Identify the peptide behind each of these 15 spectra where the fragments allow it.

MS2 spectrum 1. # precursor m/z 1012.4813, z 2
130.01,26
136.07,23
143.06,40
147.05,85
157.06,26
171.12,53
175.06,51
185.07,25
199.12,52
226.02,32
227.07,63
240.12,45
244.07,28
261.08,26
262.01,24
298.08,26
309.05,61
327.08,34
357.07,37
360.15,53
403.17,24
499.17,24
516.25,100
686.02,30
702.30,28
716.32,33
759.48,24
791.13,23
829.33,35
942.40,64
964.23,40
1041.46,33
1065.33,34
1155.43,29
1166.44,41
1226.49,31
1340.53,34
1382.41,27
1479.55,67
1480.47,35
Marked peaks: no ion series assigned
Putative peptide: unknown

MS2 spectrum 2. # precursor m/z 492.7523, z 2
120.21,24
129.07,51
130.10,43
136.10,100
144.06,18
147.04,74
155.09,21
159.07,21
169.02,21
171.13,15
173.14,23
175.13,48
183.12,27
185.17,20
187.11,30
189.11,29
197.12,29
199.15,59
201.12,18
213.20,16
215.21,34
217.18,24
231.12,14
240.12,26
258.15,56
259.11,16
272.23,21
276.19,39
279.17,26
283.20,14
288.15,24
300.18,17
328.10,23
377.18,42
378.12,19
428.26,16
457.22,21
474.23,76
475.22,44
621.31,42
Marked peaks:
ion	m/z
y1	147.04
y2	276.19
y4	475.22
y7++	428.26
b3	328.10
y1-H2O	129.07
y4-H2O	457.22
b2-NH3	183.12
a3	300.18
Putative peptide: KAKT(ph)QAEK selected as M+1 - very likely, 95%
Stretches of unproven order: A2-K3, Q5-A6

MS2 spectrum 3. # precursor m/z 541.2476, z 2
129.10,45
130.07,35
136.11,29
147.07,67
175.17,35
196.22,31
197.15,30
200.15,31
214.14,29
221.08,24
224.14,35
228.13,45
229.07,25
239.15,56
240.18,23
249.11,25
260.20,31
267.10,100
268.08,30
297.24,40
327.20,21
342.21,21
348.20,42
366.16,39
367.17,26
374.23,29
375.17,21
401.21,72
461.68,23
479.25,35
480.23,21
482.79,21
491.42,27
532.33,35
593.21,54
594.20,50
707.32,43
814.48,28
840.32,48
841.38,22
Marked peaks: no ion series assigned
Putative peptide: unknown

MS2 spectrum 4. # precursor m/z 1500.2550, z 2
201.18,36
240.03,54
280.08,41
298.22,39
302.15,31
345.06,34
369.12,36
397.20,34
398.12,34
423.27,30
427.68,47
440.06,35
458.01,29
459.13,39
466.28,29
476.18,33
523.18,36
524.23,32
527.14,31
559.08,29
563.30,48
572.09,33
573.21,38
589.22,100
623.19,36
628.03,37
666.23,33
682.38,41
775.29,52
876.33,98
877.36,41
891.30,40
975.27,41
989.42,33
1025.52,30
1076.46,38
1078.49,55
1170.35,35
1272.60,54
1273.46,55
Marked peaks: no ion series assigned
Putative peptide: not identified

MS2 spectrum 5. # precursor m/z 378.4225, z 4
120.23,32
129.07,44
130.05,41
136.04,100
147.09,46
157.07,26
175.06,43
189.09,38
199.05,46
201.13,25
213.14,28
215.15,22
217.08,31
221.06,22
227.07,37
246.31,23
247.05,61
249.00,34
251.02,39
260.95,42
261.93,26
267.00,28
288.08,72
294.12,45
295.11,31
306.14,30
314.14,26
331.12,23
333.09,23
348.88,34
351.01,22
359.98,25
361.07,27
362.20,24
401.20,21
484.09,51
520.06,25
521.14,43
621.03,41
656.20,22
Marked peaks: no ion series assigned
Putative peptide: unidentified

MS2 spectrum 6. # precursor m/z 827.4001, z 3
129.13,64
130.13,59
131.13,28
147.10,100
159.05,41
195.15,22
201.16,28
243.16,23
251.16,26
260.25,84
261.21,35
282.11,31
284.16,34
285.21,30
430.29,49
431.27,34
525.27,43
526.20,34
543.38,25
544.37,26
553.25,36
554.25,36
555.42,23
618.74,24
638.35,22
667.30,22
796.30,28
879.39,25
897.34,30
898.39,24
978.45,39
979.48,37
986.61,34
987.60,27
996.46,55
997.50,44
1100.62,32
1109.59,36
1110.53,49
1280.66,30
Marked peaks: no ion series assigned
Putative peptide: unidentified

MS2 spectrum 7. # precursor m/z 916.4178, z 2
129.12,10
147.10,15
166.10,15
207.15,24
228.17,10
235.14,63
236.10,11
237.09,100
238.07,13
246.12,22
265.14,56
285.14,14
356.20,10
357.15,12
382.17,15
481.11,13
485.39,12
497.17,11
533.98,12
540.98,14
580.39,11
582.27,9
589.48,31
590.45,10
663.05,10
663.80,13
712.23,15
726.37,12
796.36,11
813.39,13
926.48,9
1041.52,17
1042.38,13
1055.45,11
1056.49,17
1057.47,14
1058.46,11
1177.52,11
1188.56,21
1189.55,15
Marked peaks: no ion series assigned
Putative peptide: no peptide assigned

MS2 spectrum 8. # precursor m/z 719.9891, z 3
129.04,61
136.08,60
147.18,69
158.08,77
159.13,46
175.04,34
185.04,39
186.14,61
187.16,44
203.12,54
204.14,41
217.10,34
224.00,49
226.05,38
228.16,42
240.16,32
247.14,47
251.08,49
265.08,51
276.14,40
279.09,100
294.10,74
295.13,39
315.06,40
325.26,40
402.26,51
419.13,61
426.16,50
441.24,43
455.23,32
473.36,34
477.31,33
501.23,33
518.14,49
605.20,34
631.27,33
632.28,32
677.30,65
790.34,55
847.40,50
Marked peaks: no ion series assigned
Putative peptide: none found

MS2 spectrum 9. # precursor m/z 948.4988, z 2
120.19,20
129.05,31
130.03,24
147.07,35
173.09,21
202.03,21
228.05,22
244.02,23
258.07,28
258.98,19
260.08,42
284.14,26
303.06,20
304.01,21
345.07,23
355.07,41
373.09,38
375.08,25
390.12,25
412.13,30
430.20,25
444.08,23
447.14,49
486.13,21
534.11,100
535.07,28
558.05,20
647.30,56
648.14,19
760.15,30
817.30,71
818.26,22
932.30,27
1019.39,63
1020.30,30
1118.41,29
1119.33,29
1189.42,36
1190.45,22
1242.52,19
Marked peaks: no ion series assigned
Putative peptide: no reliable match

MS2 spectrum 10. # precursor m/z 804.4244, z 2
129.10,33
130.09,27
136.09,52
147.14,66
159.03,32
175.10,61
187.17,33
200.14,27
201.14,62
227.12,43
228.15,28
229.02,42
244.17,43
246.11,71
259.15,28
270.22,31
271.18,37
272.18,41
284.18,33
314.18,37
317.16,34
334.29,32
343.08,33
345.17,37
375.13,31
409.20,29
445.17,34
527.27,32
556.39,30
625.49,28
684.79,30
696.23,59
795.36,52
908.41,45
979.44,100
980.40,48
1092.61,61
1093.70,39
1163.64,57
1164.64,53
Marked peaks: no ion series assigned
Putative peptide: unidentified

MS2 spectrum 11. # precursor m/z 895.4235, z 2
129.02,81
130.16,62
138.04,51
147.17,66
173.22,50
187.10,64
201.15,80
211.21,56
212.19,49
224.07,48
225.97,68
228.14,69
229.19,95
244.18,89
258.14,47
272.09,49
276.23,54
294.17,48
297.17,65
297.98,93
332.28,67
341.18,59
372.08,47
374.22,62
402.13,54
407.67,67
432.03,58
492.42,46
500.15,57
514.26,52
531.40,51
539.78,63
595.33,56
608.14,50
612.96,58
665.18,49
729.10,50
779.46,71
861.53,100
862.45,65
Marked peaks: no ion series assigned
Putative peptide: no peptide assigned

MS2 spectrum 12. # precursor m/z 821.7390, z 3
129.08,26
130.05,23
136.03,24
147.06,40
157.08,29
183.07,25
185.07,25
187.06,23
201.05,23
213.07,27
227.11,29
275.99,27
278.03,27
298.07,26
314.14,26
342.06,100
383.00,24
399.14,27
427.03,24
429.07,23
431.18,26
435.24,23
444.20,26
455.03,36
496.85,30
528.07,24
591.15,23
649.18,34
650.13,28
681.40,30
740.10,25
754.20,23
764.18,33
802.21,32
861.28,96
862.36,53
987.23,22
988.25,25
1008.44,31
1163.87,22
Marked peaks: no ion series assigned
Putative peptide: no confident match

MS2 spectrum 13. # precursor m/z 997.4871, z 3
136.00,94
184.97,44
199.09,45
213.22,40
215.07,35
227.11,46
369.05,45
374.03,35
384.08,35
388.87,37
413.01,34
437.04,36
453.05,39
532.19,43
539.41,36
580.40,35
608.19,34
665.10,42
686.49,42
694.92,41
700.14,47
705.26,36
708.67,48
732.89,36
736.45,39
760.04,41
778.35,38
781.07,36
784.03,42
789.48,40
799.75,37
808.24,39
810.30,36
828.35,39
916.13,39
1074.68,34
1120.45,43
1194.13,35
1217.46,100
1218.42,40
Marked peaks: no ion series assigned
Putative peptide: no reliable match

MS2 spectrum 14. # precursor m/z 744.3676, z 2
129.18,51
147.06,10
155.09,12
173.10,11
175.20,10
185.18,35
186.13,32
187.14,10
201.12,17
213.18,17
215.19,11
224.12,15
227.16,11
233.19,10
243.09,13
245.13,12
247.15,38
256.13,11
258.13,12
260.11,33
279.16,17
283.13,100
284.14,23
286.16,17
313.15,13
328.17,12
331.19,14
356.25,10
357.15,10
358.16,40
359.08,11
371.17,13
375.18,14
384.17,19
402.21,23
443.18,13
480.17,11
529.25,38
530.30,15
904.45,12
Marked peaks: no ion series assigned
Putative peptide: none found

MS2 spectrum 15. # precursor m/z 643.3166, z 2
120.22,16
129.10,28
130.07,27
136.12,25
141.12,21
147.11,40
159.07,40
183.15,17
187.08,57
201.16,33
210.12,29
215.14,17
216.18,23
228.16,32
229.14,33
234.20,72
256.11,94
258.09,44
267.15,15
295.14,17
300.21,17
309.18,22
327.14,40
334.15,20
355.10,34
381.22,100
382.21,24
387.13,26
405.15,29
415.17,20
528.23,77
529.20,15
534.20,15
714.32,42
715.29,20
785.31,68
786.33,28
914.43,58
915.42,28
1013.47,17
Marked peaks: no ion series assigned
Putative peptide: no reliable match

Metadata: The specimen is from Mus musculus. Recorded on Orbitrap Fusion Lumos. Low-resolution MS/MS; allow 0.5 m/z on fragment masses.